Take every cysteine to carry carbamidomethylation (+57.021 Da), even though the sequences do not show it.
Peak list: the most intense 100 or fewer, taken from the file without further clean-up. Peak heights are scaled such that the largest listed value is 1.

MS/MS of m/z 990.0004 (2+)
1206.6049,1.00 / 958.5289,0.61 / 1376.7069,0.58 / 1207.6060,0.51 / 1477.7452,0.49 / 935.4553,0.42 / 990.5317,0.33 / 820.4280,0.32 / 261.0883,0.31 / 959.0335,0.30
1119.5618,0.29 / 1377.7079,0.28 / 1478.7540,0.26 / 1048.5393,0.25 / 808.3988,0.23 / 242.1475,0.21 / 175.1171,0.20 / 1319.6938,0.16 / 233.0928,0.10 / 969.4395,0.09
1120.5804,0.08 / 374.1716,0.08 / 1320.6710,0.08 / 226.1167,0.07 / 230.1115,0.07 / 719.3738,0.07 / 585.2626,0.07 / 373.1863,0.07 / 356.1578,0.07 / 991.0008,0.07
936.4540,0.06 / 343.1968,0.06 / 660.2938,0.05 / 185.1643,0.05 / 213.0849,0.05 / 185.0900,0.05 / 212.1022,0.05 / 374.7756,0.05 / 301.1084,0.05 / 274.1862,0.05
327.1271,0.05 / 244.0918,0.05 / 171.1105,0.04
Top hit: EMIQTGISTIDVMNSIAR
Confidence: 90%
Formula: C82H143N23O29S2; Cleavages seen: 8 of 17; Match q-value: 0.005; Measured neutral mass: 1977.986 Da; Residues the ladder does not order: E1-M2, T9-A17
Annotated peaks: 1206.6049 is y11, 1376.7069 is y13, 1207.6060 is y11 M+1, 1477.7452 is y14, 261.0883 is b2, 1119.5618 is y10, 1377.7079 is y13 M+1, 1478.7540 is y14 M+1, 242.1475 is int. IQ, 175.1171 is y1, 1319.6938 is y12, 233.0928 is a2, 374.1716 is b3, 230.1115 is int. QT, 585.2626 is b5-18, 373.1863 is int. MIQ, 356.1578 is b3-18, 343.1968 is int. IQT, 660.2938 is b6, 212.1022 is int. QT-18, 171.1105 is int. GI

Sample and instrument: Enzyme used for proteolysis: trypsin. Run on Q Exactive.